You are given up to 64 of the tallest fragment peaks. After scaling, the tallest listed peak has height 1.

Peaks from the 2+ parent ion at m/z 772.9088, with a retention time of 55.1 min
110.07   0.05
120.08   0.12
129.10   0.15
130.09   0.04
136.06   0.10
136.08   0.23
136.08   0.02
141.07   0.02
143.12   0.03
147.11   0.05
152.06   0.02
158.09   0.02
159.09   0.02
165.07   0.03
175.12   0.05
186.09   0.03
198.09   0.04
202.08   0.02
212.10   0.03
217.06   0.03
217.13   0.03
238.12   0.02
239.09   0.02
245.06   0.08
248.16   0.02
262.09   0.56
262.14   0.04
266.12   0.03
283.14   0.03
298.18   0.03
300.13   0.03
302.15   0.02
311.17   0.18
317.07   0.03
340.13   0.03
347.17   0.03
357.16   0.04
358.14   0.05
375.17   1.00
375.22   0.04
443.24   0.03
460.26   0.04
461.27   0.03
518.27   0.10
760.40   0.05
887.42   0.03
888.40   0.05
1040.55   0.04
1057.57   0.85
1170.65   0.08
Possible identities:
* M(ox)NLIPTVIEQTNR (99%)
Calculated monoisotopic mass: 1543.8028 Da | Precursor mass error: +0.1 ppm | Matched intensity: 68% | Observed mass: 1543.803 Da | Residues the ladder does not order: M1-N2, P5-V7, I8-E9, Q10-N12
Peak assignments:
158.09  y(1)-17
175.12  y(1)
198.09  b(2)-64
245.06  b(2)-17
262.09  b(2)
298.18  int(PTV)
311.17  b(3)-64
347.17  a(3)
357.16  b(3)-18
358.14  b(3)-17
375.17  b(3)
518.27  y(4)
760.40  y(6)
1040.55  y(9)-17
1057.57  y(9)
1170.65  y(10)

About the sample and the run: The biological material was derived from Bacillus subtilis. Sample conditions: extract: phosphopeptide enrichment. Proteins were subjected to digestion with trypsin. Instrument: TripleTOF 5600.